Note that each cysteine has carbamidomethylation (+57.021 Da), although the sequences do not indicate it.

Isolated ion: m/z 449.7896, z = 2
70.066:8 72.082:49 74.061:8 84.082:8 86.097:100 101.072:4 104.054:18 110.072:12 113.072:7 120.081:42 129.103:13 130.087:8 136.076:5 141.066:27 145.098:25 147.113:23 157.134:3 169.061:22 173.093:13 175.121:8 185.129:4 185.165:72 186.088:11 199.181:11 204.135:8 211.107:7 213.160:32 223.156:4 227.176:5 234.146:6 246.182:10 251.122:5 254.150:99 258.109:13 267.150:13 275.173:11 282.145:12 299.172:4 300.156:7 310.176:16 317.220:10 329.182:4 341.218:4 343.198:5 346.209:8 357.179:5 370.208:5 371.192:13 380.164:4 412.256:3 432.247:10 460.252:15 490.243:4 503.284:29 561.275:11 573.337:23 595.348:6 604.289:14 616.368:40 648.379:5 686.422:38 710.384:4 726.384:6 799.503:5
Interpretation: VLLLNAAGK, 0.99
Molecular formula: C41H75N11O11
Calculated mass: 897.5648 Da
Mass error: -0.1 ppm
Matched intensity: 42%
Backbone bonds with an ion: 8 of 8
Marked peaks: 72.082 imm. V, 84.082 imm. K-NH3, 86.097 imm. L/I, 129.103 y1-H2O, 130.087 y1-NH3, 147.113 y1, 185.165 a2, 204.135 y2, 213.160 b2, 275.173 y3, 299.172 int(LNA), 329.182 y4-NH3, 341.218 int(LLN), 346.209 y4, 370.208 int(LNAA), 412.256 int(LLNA), 460.252 y5, 573.337 y6, 686.422 y7, 799.503 y8

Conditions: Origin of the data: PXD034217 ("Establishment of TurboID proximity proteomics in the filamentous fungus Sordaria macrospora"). Organism: Sordaria macrospora. Sample conditions: material: mycelium; medium: Sordaria Westergaard's medium with 50 nM biotin and 40 mg/L arginine; time: 4 days growth; treatment: biotin boost 10 µM, 30 min; extract: biotin affinity purification (Strep-Tactin). Peptides were generated by digestion with trypsin. The spectra were recorded on Q Exactive HF. These are deconvoluted peaks, so an ion of higher charge, the precursor included, can appear at its 1+ m/z.